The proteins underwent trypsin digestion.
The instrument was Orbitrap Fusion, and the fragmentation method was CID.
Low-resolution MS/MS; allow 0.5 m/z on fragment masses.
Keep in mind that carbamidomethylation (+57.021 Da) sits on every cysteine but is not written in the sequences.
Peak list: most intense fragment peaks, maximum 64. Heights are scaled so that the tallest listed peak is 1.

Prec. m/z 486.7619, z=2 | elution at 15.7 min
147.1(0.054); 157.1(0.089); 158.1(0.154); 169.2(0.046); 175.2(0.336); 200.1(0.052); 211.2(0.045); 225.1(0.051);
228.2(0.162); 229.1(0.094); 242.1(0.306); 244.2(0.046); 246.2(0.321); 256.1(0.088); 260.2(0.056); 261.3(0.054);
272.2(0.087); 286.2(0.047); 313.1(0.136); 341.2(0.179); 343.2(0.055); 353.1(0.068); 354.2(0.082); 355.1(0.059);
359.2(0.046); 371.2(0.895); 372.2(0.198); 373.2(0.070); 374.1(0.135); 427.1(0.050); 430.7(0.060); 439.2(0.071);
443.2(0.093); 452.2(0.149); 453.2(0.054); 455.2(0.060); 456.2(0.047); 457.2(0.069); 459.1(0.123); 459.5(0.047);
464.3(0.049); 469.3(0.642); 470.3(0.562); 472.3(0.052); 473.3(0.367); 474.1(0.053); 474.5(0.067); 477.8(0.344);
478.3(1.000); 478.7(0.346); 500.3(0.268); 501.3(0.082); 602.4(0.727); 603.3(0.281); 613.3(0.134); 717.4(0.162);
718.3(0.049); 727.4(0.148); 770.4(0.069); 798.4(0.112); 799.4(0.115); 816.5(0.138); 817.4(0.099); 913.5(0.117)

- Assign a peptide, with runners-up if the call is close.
  1. RVDELNAR: 90%

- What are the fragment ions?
  175.2 y1+, 246.2 y2+, 473.3 y4+, 602.4 y5+, 717.4 y6+, 359.2 y6++, 816.5 y7+, 256.1 b2+, 371.2 b3+, 500.3 b4+, 613.3 b5+, 727.4 b6+, 798.4 b7+, 157.1 y1-H2O+, 158.1 y1-NH3+, 799.4 y7-NH3+, 354.2 b3-NH3+, 472.3 a4+, 228.2 a2+ or y2-H2O+, 478.3 precursor-H2O++, 478.7 precursor-NH3++, 372.2 b3+ isotope, 474.1 y4+ isotope, 501.3 b4+ isotope, 603.3 y5+ isotope, 718.3 y6+ isotope

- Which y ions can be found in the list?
  y1, y2, y4, y5, y6 and y7.

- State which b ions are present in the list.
  b2, b3, b4, b5, b6 and b7.

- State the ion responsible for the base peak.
  m/z 478.3 is assigned as precursor-H2O++, that is, the whole peptide after loss of water.

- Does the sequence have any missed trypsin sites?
  No cut occurred after R1, so the count is 1.